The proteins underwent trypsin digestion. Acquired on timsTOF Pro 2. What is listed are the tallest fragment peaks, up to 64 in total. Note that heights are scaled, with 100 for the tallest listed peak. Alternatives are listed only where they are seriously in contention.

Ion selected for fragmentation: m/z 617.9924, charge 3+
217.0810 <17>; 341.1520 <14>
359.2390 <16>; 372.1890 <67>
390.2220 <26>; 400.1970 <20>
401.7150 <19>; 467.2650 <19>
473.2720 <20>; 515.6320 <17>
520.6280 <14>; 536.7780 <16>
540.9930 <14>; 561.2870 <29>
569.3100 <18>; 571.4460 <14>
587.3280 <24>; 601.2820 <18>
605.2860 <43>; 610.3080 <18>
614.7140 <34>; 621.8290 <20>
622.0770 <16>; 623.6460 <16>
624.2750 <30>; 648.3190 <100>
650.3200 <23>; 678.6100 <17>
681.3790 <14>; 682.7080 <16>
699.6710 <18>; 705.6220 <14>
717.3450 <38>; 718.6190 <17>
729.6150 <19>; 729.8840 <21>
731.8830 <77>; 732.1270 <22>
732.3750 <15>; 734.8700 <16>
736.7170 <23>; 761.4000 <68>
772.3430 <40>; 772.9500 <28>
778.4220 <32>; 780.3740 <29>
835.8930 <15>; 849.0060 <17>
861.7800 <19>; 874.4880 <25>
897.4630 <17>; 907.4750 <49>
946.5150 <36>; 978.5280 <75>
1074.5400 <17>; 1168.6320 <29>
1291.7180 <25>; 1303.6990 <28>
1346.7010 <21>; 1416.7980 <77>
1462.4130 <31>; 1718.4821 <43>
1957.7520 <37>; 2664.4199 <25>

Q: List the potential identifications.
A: ERNPPLAEALLSGDLEK
Estimated probability: 0.99

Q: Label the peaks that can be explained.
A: b3 = 400.1970 | y9²⁺ = 473.2720 | y5 = 561.2870 | y6 = 648.3190 | b14²⁺ = 732.3750 | y7 = 761.4000 | b7 = 778.4220 | y8 = 874.4880 | b8 = 907.4750 | b10-NH3 = 1074.5400 | b12 = 1291.7180

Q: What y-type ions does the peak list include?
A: y5, y6, y7, y8 and y9.